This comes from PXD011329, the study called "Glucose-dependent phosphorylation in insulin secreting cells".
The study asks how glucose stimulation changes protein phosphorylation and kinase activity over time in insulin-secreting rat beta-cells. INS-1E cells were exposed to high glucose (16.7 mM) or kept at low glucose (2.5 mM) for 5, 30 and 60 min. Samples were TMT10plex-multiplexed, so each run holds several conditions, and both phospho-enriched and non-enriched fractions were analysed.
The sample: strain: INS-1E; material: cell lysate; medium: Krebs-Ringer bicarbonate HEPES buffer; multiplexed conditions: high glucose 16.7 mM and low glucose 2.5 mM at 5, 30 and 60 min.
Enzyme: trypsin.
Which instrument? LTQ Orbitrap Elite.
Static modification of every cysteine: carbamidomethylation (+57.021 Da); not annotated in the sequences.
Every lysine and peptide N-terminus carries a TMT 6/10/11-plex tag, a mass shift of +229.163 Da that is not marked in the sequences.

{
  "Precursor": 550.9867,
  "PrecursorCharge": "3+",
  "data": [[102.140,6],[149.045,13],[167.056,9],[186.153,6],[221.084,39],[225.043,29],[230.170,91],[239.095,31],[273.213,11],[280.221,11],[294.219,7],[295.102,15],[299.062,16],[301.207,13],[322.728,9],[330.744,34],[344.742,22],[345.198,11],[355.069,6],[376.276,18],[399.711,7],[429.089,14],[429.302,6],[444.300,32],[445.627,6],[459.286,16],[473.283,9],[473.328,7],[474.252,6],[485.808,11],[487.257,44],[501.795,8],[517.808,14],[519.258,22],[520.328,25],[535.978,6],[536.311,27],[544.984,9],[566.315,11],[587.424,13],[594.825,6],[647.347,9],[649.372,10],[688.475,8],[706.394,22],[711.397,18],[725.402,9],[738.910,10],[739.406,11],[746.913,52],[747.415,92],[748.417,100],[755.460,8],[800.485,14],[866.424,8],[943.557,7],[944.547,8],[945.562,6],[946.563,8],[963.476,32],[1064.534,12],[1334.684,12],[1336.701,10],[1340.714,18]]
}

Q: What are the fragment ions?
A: 230.17 is cleaved tag, 294.22 is b1++, 344.74 is b2++, 376.28 is y1, 473.28 is b4++, 501.80 is b5++, 520.33 is y3, 544.98 is prec-H2O+++, 566.32 is b6++, 587.42 is b1, 594.83 is b7++, 649.37 is y4, 688.48 is b2, 706.39 is y5, 866.42 is y6, 945.56 is b4, 963.48 is y7, 1064.53 is y8

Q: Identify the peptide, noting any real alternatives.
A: KTPCGEGSK 99%

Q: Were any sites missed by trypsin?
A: 1, C-terminal to K1.

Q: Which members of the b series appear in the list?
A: b1, b2, b4, b5, b6 and b7.

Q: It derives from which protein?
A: Small ribosomal subunit protein uS10 (Rps20, P60868), residues 67 to 75 (shared; other genes: 5).